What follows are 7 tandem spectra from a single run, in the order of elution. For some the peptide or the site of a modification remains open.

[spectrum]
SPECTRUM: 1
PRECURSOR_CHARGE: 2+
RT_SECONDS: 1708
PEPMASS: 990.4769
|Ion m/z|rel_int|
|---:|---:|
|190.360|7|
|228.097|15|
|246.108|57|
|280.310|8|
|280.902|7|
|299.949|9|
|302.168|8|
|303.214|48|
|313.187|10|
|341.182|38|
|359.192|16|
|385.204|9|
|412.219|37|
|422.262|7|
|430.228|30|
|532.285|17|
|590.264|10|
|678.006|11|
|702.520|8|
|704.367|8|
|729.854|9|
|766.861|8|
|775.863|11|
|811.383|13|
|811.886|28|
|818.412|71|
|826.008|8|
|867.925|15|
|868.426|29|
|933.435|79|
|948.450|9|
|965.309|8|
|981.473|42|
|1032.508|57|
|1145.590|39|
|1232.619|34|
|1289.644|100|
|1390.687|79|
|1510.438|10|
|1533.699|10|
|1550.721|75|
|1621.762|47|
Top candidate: unknown
Neutral mass: 1978.939 Da

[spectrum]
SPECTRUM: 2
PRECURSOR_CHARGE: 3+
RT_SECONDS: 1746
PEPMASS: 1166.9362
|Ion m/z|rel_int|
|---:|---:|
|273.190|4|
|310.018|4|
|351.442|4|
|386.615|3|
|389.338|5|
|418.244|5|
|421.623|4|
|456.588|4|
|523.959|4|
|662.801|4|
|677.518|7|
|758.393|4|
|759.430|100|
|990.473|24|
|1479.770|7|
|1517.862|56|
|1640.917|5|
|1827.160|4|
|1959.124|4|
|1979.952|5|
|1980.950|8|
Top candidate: no confident match
Neutral mass: 3497.787 Da

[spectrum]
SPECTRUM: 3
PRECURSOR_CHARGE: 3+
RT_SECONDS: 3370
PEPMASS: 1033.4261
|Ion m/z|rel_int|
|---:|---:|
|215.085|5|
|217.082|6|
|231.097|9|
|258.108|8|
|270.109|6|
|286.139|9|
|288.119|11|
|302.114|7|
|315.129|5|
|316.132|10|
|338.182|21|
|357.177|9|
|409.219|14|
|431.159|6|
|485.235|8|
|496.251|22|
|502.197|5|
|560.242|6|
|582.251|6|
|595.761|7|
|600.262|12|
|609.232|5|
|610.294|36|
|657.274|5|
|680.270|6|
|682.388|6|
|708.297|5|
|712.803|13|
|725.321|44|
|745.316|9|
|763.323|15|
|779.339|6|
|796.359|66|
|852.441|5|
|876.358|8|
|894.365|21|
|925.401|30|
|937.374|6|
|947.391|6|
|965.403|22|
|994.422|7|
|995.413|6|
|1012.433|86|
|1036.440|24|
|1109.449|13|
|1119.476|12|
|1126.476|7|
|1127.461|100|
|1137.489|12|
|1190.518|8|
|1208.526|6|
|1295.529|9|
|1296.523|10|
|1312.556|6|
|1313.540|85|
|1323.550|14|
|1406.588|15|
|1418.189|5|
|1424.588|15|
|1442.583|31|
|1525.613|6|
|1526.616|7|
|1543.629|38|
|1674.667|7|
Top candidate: unidentified
Neutral mass: 3097.256 Da

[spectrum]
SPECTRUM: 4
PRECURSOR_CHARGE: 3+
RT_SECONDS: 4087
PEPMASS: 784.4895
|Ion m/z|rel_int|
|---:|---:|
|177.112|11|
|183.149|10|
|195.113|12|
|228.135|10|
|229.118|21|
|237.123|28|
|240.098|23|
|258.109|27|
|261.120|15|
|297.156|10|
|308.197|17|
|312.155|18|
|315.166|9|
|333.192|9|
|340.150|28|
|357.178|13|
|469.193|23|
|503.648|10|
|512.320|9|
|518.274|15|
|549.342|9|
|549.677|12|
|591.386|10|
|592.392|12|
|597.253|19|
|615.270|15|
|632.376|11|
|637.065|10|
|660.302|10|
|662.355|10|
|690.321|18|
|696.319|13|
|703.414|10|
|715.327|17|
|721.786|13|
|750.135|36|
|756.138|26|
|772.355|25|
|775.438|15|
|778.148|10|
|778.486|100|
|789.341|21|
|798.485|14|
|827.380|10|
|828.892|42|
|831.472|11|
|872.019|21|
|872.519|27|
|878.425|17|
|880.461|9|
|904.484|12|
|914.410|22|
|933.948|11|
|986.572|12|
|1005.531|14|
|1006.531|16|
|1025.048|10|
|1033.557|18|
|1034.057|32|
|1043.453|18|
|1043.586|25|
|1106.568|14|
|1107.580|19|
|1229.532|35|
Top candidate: no confident match
Neutral mass: 2350.447 Da
Seems to contain ions of: LGIPPLPLNAQQTTELC(cam)ELLK (3+, m/z 783.43): b6 (591.39), y5 (662.36), y6 (775.44), y7 (904.48), y8 (1005.53)

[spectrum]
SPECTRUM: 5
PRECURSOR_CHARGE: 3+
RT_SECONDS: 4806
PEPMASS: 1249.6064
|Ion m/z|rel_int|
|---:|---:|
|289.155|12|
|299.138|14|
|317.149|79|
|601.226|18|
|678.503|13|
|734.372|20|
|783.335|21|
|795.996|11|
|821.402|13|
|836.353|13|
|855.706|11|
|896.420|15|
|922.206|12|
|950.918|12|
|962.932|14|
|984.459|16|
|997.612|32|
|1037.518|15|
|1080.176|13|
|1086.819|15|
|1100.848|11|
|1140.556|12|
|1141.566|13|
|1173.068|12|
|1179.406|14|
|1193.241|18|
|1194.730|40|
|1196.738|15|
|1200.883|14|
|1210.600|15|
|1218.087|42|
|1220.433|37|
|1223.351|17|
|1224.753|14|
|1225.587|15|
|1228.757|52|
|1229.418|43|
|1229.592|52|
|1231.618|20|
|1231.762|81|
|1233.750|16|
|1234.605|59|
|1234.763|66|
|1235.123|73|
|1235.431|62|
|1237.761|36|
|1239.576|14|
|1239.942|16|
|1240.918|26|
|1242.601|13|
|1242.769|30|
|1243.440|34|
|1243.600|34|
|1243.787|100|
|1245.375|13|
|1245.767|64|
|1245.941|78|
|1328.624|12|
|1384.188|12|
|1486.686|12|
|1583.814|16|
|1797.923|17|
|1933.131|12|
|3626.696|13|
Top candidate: no reliable match
Neutral mass: 3745.797 Da

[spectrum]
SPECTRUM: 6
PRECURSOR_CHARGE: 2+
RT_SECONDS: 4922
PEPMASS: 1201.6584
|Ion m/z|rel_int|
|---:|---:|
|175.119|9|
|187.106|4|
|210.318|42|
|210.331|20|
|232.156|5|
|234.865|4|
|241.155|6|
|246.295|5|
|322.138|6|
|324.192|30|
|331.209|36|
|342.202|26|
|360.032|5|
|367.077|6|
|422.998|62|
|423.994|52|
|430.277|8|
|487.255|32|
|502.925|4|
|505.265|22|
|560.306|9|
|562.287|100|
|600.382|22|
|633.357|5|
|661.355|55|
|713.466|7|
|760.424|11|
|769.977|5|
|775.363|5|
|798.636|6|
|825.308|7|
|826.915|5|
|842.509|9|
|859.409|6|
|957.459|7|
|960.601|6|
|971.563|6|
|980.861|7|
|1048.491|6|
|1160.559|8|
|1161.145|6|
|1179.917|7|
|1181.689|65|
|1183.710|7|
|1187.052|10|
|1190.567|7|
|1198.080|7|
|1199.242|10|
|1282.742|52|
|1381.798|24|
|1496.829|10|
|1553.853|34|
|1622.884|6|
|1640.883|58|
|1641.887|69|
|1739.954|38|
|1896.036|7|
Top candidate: unassigned
Neutral mass: 2401.302 Da

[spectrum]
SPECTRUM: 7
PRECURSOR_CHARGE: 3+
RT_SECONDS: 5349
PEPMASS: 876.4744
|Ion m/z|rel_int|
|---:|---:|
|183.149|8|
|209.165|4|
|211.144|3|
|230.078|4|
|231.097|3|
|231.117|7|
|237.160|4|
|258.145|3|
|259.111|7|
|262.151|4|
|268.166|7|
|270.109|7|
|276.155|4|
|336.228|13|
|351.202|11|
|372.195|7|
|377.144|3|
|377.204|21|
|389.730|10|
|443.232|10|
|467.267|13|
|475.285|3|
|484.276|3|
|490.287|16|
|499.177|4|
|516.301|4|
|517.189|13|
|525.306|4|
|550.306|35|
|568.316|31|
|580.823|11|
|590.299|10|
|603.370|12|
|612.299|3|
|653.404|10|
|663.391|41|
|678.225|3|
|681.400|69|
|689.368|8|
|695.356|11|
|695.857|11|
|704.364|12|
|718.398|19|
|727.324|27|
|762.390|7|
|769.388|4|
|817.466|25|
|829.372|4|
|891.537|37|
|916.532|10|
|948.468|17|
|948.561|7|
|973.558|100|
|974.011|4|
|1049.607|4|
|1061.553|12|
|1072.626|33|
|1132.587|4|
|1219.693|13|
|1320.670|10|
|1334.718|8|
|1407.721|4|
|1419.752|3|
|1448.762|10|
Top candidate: not identified
Neutral mass: 2626.401 Da

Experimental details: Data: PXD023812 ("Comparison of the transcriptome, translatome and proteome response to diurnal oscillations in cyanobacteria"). The sample was prepared from Synechocystis sp. PCC 6803 substr. GT-I. The study asks why oscillating transcription under day-night cycles does not translate into oscillating protein levels in cyanobacteria. Synechocystis sp. PCC 6803 was grown in a turbidostat photobioreactor under an artificial sinusoidal day-night light regime and sampled at five diurnal time points in duplicate. The runs are the shotgun proteomics layer of a transcriptome, translatome and proteome comparison. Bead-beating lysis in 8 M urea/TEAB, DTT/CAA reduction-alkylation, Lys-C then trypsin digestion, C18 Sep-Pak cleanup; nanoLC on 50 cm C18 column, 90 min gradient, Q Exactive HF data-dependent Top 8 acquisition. Recorded for this sample: strain: PCC 6803 substrain GT-I; material: cells; medium: BG-11; setting: turbidostat photobioreactor, artificial day-night light regime, 7% CO2. Enzyme used for proteolysis: trypsin. Note that the data were acquired on Q Exactive HF with HCD fragmentation.